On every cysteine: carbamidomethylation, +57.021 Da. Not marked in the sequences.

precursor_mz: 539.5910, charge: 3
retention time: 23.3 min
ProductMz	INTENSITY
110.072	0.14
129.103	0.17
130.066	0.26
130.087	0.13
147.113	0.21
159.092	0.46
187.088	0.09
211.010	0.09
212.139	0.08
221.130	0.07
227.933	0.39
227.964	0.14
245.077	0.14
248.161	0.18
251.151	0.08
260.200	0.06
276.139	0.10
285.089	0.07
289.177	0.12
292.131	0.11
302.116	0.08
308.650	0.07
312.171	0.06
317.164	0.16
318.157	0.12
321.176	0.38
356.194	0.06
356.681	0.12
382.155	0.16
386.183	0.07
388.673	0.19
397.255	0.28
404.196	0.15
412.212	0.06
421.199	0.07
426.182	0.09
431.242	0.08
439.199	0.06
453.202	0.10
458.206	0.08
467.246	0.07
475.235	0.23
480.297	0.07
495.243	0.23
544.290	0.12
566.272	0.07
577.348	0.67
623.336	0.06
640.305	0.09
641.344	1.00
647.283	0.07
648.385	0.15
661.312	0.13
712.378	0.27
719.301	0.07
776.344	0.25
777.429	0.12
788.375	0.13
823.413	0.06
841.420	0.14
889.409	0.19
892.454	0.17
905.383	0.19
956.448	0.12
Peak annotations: [(147.11, "y1 +K"), (260.20, "y2 +I"), (397.26, "y3 +H"), (544.29, "y4 +M[+15.9949]"), (641.34, "y5 +P"), (321.18, "y5 2+"), (712.38, "y6 +A"), (841.42, "y7 +E"), (956.45, "y8 +D"), (276.14, "b2 +M[+15.9949]K"), (404.20, "b3 +Q"), (475.24, "b4 +A"), (661.31, "b5 +W"), (776.34, "b6 +D"), (388.67, "b6 2+"), (905.38, "b7 +E"), (453.20, "b7 2+"), (129.10, "y1-H2O"), (130.09, "y1-NH3"), (577.35, "y5-CH4SO"), (289.18, "y5-CH4SO 2+"), (648.39, "y6-CH4SO"), (777.43, "y7-CH4SO"), (823.41, "y7-H2O"), (412.21, "y7-H2O 2+"), (892.45, "y8-CH4SO"), (212.14, "b2-CH4SO"), (386.18, "b3-H2O"), (458.21, "b4-NH3"), (245.08, "internal-DE"), (251.15, "internal-HI"), (302.12, "internal-WD"), (382.16, "internal-PM[+15.9949]H"), (110.07, "H immonium"), (159.09, "W immonium")]
Proposed peptides:
#1 M[+15.9949]KQAWDEAPM[+15.9949]HIK - 0.99
Elemental formula: C70H109N19O21S2 | Theoretical neutral mass: 1615.7487 Da | Share of listed intensity explained: 67% | Bonds covered: 11 of 12 | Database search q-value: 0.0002 | From protein: 17-beta-hydroxysteroid dehydrogenase type 6 (HSD17B6, G5BB63) | Position in protein: 223-235 | Taxon: Heterocephalus glaber | Observed mass: 1615.751 Da

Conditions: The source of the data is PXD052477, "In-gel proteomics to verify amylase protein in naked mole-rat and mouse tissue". Species listed for the study: Mus musculus and Heterocephalus glaber. Sample conditions: extract: in-gel tryptic digest. Enzyme used for proteolysis: trypsin. Instrument used: Orbitrap Exploris 480. Fragmentation used: HCD.